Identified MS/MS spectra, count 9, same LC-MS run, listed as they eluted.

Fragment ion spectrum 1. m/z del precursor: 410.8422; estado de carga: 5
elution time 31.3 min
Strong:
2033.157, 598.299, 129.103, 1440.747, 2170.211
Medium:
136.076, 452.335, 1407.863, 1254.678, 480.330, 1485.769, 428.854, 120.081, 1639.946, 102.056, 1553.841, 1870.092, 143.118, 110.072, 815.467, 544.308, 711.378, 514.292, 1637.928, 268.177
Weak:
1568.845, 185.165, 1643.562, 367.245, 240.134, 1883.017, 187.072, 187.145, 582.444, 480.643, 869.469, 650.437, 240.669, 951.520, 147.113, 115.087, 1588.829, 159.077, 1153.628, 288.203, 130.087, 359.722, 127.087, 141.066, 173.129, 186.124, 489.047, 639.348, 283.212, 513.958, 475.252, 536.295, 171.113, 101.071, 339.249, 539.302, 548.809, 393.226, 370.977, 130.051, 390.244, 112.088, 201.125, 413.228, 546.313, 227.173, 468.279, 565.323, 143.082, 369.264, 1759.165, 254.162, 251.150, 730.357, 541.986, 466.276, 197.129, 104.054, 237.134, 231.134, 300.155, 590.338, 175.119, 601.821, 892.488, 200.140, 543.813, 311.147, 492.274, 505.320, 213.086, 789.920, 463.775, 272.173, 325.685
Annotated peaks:
ion	m/z
y4	598.299
y5 +L	711.378
y8++ +KEK	548.809
y9 +G	1153.628
y10 +T	1254.678
y12 +GE	1440.747
y13 +L	1553.841
b2-NH3	268.177
b3-NH3	367.245
b4-NH3	480.330
b4-NH3++	240.669
b6-NH3	650.437
b7-NH3++	390.244
int(LGE)	300.155
int(EKLP)	468.279
immonium E	102.056
immonium R-NH3	112.088
immonium Y	136.076
Possible identities:
1) KRVLLGETGKEKLPRYY - 90%

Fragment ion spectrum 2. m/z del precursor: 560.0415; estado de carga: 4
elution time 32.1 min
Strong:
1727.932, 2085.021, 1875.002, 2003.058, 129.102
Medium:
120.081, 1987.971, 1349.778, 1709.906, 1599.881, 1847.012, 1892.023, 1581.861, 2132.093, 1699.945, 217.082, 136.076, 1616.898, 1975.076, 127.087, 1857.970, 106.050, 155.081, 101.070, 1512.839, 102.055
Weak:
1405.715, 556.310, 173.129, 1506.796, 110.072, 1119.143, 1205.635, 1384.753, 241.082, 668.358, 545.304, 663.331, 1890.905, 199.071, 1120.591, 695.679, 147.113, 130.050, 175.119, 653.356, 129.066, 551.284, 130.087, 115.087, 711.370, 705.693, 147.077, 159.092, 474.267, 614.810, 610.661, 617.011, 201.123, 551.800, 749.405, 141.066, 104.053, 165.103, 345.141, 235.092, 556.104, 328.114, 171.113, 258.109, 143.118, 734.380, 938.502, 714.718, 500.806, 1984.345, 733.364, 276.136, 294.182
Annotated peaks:
ion	m/z
y1 +S	106.050
y2 +E	235.092
b1 +[Acetyl]-S	130.050
b11	1349.778
b12 +Y	1512.839
b13 +S	1599.881
b14 +Q	1727.932
b15 +F	1875.002
b16 +Q	2003.058
b16+++	668.358
b17 +E	2132.093
b17+++	711.370
y2-H2O	217.082
y3-H2O	345.141
b13-H2O	1581.861
b14-H2O	1709.906
b15-NH3	1857.970
a1	102.055
a14	1699.945
a15	1847.012
a16	1975.076
int(QE)	258.109
int(QF)	276.136
immonium Q	101.070
immonium F	120.081
immonium Y	136.076
Possible identities:
1) [Acetyl]-SRPVRNRKVVDYSQFQES - 90%

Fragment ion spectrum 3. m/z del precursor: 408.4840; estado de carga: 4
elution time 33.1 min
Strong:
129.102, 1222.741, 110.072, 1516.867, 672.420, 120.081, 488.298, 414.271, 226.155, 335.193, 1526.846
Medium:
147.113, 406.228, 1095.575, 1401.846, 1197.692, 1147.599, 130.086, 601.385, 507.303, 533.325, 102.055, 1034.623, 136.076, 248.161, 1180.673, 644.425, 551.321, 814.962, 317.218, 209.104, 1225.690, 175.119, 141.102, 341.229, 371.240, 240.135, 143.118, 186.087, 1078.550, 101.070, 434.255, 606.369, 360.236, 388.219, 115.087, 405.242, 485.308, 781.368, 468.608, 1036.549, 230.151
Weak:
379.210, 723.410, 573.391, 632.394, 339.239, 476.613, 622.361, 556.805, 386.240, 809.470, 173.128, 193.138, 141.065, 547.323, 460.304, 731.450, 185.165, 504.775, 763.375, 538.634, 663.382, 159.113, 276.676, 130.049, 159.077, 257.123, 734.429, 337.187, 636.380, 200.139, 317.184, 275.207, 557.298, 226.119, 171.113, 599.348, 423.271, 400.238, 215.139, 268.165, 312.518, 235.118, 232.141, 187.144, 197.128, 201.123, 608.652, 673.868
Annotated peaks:
ion	m/z
y1 +K	147.113
y2 +T	248.161
y3 +S	335.193
y4 +A	406.228
y7 +DEL	763.375
y12	1401.846
y13 +D	1516.867
b9++	556.805
b10 +L	1225.690
y1-H2O	129.102
y1-NH3	130.086
y2-H2O	230.151
y3-H2O	317.184
y4-H2O	388.219
b6-NH3	723.410
b9-NH3	1095.575
a10	1197.692
int(KLKD)	485.308
immonium E	102.055
Possible identities:
1) NDLRKLKDELASTK - 99%

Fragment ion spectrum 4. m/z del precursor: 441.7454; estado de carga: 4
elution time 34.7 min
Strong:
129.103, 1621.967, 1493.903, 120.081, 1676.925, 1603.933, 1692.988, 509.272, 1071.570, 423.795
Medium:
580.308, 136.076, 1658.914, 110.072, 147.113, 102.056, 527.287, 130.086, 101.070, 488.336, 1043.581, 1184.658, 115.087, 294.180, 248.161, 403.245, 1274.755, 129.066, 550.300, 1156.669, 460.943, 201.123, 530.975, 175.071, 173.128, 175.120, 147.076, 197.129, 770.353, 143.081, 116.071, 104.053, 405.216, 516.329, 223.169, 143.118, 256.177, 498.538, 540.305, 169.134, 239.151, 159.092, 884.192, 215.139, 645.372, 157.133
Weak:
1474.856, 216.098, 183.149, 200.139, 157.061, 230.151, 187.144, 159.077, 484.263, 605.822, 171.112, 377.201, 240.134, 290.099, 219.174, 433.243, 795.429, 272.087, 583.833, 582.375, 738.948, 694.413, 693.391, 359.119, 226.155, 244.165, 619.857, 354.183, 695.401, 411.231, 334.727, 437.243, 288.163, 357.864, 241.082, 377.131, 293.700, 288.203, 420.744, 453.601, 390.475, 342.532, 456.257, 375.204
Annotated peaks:
ion	m/z
y1 +K	147.113
y2 +F	294.180
y4 +SQ	509.272
y5 +A	580.308
y6 +L	693.391
y11	1274.755
y12++ +I	694.413
y13 +S	1474.856
y15 +SD	1676.925
b2 +SS	175.071
b3 +D	290.099
b4 +S	377.131
b10	1071.570
b10+++	357.864
b11 +L	1184.658
y1-H2O	129.103
y1-NH3	130.086
y3-NH3	405.216
y15-H2O	1658.914
b2-H2O	157.061
b3-H2O	272.087
b4-H2O	359.119
b10-H2O++	527.287
b11-H2O++	583.833
a2	147.076
a10	1043.581
a11	1156.669
precursor-H2O++++	437.243
immonium Q	101.070
immonium F	120.081
Possible identities:
1) SSDSIKRPVTLASQFK - 99%

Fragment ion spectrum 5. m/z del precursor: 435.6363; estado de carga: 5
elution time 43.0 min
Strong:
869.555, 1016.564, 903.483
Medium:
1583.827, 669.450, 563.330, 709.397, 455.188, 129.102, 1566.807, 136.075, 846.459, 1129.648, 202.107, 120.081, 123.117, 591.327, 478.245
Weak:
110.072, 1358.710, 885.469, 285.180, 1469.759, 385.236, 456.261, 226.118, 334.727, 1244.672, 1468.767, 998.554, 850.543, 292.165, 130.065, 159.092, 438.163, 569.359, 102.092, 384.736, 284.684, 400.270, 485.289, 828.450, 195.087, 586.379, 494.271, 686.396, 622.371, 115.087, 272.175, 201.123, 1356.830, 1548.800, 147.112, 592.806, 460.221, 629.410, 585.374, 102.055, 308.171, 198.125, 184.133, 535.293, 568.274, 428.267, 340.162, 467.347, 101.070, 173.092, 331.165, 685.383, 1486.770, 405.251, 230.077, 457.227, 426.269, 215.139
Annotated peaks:
ion	m/z
y4	494.271
y5 +K	622.371
y6 +S	709.397
y7 +H	846.459
y8 +G	903.483
y9 +L	1016.564
y10 +L	1129.648
y11 +D	1244.672
y12 +N	1358.710
y13 +Q	1486.770
y14 +P	1583.827
b2 +YK	292.165
b3 +W	478.245
b4 +I	591.327
y7-H2O	828.450
y8-H2O	885.469
y9-H2O	998.554
y13-H2O	1468.767
y13-NH3	1469.759
y14-NH3	1566.807
b7-NH3++	457.227
a4	563.330
int(GH)	195.087
int(PQ-CO)	198.125
int(PQ)	226.118
int(ND)	230.077
int(LGH)	308.171
int(PQN)	340.162
int(KWI)	428.267
int(PQND)	455.188
int(PQNDL)	568.274
immonium Q	101.070
immonium H	110.072
immonium F	120.081
immonium Y	136.075
immonium W	159.092
Possible identities:
1) YKWIPQNDLLGHSKTRAF - 99%

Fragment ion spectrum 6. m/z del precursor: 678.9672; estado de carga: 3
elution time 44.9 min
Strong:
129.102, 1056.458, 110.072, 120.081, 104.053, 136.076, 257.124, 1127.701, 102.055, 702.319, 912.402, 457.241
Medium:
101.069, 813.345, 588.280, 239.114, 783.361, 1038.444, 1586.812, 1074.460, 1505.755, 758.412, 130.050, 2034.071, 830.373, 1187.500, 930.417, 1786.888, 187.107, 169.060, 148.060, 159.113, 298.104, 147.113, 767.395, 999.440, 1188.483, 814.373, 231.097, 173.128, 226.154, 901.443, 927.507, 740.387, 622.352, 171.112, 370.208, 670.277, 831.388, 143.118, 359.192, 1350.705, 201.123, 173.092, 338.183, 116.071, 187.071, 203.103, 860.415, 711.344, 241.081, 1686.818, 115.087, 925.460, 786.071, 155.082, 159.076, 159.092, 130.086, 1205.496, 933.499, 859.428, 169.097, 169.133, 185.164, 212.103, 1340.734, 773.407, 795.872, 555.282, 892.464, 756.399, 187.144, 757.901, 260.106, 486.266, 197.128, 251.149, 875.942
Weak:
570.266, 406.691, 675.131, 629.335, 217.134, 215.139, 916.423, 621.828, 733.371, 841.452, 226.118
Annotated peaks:
ion	m/z
y2 +HT	257.124
y3 +I	370.208
y4 +S	457.241
y5 +M	588.280
y6 +N	702.319
y7 +Q	830.373
y14++	795.872
b2 +EG	187.071
b8	930.417
b10 +SG	1074.460
b11 +M	1205.496
y2-H2O	239.114
y5-H2O	570.266
y7-NH3	813.345
y7-H2O++	406.691
b2-H2O	169.060
b3-H2O	298.104
b6-H2O	670.277
b7-H2O	783.361
b8-H2O	912.402
b9-H2O	999.440
b10-H2O	1056.458
b11-H2O	1187.500
b11-NH3	1188.483
a1	102.055
a2	159.076
int(SI-CO)	173.128
int(SI)	201.123
int(IH)	251.149
int(MQ)	260.106
int(SIH)	338.183
int(ESRL)	486.266
immonium M	104.053
immonium H	110.072
Possible identities:
1) EGEESRLESGMQNMSIHT - 99%

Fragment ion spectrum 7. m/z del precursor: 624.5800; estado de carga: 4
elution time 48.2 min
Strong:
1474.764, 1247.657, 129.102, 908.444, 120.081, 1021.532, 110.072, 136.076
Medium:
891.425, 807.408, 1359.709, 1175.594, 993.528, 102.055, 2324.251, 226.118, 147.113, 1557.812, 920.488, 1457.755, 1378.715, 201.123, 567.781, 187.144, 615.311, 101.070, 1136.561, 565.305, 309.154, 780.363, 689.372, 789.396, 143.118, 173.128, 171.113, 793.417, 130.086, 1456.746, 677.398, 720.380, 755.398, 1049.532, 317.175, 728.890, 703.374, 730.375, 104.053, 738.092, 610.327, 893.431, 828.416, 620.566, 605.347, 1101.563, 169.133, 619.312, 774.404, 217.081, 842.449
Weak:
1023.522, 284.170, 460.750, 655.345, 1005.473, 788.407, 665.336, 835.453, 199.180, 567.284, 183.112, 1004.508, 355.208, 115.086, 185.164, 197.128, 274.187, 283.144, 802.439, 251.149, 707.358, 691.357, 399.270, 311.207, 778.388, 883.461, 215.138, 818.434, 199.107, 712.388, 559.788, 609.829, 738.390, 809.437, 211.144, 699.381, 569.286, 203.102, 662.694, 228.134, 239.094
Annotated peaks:
ion	m/z
y1 +K	147.113
y2 +H	284.170
y3 +A	355.208
y5 +LH	605.347
y6 +D	720.380
y7 +S	807.408
y8 +L	920.488
y8++	460.750
y9 +E	1049.532
y10 +S	1136.561
y13++ +GAL	689.372
y14 +P	1474.764
b5	565.305
b7 +LD	793.417
b8 +D	908.444
b9 +L	1021.532
b10++ +P	559.788
b11 +G	1175.594
b13 +AL	1359.709
b15++ +SE	788.407
y1-H2O	129.102
y1-NH3	130.086
y7-H2O	789.396
y14-H2O	1456.746
y14-NH3	1457.755
y14-H2O++	728.890
b2-NH3	183.112
b8-NH3	891.425
b9-NH3	1004.508
b10-NH3	1101.563
b12-NH3++	615.311
b15-H2O	1557.812
b19-H2O++	993.528
int(AV-CO)	143.118
int(AV)	171.113
int(LS-CO)	173.128
int(LS)	201.123
int(LP)	211.144
int(SE)	217.081
int(PGA)	226.118
int(HL)	251.149
immonium E	102.055
immonium H	110.072
Possible identities:
1) KAVEHLDDLPGALSELSDLHAHK - 99%

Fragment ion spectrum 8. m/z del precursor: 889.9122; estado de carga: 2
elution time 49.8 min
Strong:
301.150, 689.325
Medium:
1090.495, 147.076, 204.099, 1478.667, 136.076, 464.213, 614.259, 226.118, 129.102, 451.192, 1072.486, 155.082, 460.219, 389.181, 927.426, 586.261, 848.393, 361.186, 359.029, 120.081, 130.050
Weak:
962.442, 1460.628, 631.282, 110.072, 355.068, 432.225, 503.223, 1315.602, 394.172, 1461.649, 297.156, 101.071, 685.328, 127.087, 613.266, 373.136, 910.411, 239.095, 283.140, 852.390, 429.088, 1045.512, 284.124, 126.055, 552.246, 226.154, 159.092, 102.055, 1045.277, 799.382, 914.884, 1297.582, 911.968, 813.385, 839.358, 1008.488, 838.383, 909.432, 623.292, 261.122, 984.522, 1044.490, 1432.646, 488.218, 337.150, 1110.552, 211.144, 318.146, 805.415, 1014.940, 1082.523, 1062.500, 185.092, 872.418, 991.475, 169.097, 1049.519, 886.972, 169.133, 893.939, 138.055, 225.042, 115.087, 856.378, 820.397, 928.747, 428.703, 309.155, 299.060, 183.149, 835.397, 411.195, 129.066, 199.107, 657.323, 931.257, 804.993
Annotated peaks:
ion	m/z
y1 +Q	147.076
y2 +G	204.099
y3 +P	301.150
y4 +Y	464.213
y7 +PGA	689.325
y8 +Y	852.390
b2 +QP	226.118
b3 +G	283.140
b5 +AG	411.195
b7 +GY	631.282
b11	927.426
b12 +Y	1090.495
b15 +PGA	1315.602
b16 +Y	1478.667
y1-H2O	129.066
y1-NH3	130.050
y3-NH3	284.124
b4-NH3	337.150
b5-NH3	394.172
b6-NH3	451.192
b7-H2O	613.266
b7-NH3	614.259
b10-H2O	838.383
b11-NH3	910.411
b12-H2O	1072.486
b16-NH3	1461.649
a1	101.071
a12	1062.500
int(PG-CO)	127.087
int(PG)	155.082
int(YP)	261.122
int(PGAA)	297.156
int(GYP)	318.146
int(YPGA)	389.181
int(PGAAY)	460.219
int(PGAGGY)	503.223
immonium Y	136.076
Possible identities:
1) QPGAGGYPGAAYPGAYPGQ - 99%

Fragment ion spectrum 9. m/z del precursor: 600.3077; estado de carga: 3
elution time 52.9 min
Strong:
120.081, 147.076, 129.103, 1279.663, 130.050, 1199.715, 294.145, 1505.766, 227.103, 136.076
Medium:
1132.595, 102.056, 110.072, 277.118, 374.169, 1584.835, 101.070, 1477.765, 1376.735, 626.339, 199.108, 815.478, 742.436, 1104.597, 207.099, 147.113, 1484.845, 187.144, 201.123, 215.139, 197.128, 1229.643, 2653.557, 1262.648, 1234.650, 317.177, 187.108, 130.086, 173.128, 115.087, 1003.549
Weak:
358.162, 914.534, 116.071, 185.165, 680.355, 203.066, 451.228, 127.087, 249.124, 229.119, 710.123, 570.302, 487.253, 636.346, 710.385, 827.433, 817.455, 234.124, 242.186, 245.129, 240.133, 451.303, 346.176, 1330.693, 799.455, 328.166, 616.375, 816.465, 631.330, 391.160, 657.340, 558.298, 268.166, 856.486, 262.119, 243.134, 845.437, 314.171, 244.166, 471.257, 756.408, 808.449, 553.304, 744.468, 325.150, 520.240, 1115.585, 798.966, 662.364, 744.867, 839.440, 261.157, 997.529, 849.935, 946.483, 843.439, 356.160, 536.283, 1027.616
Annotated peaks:
ion	m/z
y1 +Q	147.076
y2 +F	294.145
y4 +PE	520.240
b2 +KL	242.186
b7	742.436
b8 +N	856.486
b9 +F	1003.549
b10 +E	1132.595
b11 +F	1279.663
b12 +P	1376.735
b13 +E	1505.766
y1-NH3	130.050
y2-NH3	277.118
b6-NH3	626.339
b10-NH3	1115.585
b10-NH3++	558.298
b11-NH3	1262.648
b11-H2O++	631.330
b12-NH3++	680.355
b13-NH3++	744.867
a10	1104.597
a13	1477.765
int(LT-CO)	187.144
int(LT-H2O)	197.128
int(PE-CO)	199.108
int(LT)	215.139
int(PE)	227.103
int(NF-CO)	234.124
int(FP)	245.129
int(NF)	262.119
int(EFP-H2O)	356.160
int(EFP)	374.169
int(NFE)	391.160
immonium Q	101.070
immonium E	102.056
immonium F	120.081
Possible identities:
1) KLTGKDVNFEFPEFQ - 99%

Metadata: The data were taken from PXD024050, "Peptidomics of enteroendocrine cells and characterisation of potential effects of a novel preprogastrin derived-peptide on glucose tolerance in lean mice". The biological source of the sample is Mus musculus. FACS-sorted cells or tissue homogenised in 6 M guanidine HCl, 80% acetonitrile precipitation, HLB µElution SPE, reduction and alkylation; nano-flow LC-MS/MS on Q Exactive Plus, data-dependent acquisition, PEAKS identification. Was there a digestion step? No, the peptides were measured without protease treatment.